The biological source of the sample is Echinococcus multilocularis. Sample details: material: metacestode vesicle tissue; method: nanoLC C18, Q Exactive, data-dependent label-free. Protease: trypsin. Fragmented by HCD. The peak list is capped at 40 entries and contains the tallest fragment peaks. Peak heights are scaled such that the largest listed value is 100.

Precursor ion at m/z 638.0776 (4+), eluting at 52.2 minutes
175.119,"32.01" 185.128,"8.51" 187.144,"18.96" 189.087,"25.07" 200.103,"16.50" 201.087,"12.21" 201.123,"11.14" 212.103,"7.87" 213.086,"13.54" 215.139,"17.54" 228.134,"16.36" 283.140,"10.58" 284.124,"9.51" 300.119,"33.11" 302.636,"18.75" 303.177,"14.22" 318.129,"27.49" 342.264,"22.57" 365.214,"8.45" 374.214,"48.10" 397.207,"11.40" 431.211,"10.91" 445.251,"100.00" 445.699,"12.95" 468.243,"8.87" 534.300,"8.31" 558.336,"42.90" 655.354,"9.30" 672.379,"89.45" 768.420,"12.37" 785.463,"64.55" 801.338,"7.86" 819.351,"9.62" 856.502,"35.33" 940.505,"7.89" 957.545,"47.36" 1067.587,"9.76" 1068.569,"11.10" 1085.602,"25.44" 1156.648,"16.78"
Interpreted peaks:
y1 175.119
internal LA 185.128
internal TL-28 187.144
b2 189.087
internal AQ 200.103
internal AE 201.087
internal LS 201.123
internal TL 215.139
internal LN 228.134
b3-18 300.119
y2 303.177
b3 318.129
y3 374.214
b4 431.211
y4 445.251
y10-18^2 534.300
y5 558.336
y6-17 655.354
y6 672.379
y7 785.463
b8-18 819.351
y8 856.502
y9 957.545
y10-18 1067.587
y10-17 1068.569
y10 1085.602
y11 1156.648
Call: STELSSMTAAAETLAQTALNLAAQR - 99%
Mods: none
Calculated monoisotopic mass: 2548.2803 Da
Mass error: +0.4 ppm
Bond coverage: 14 of 24
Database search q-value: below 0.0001
From protein: Epidermal growth factor receptor substrate (A0A068Y125)
Residues: 292-316
Measured neutral mass: 2548.281 Da
Stretches of unproven order: S1-T2, S5-L14